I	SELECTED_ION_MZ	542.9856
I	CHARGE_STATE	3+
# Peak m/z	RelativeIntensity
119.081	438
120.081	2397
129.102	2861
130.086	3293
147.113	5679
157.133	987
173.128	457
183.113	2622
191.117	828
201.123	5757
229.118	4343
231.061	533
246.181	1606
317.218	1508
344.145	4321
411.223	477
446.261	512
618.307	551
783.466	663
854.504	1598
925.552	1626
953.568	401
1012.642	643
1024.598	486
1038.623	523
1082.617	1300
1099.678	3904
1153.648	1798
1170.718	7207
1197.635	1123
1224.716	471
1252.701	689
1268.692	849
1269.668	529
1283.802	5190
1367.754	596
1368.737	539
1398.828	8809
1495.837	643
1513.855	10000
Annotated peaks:
- y1, 147.113
- y2, 246.181
- y3, 317.218
- y4, 446.261
- y9, 1012.642
- y10, 1099.678
- y11, 1170.718
- y12, 1283.802
- y13, 1398.828
- y14, 1513.855
- b2, 229.118
- b3, 344.145
- y1-H2O, 129.102
- y1-NH3, 130.086
- y14-H2O, 1495.837
- a2, 201.123
- internal DD, 231.061
First choice: LDDLASAIRILEAVK (prob. 0.99)
Calculated mass: 1625.9352 Da
Explained intensity: 75%
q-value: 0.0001
Organism: Danio rerio
Stretches of unproven order: A7-L11

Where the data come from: Species: Danio rerio. Proteins were subjected to digestion with trypsin. The instrument used was Q Exactive. Fragments with a clear isotope pattern were recalculated as singly charged ions.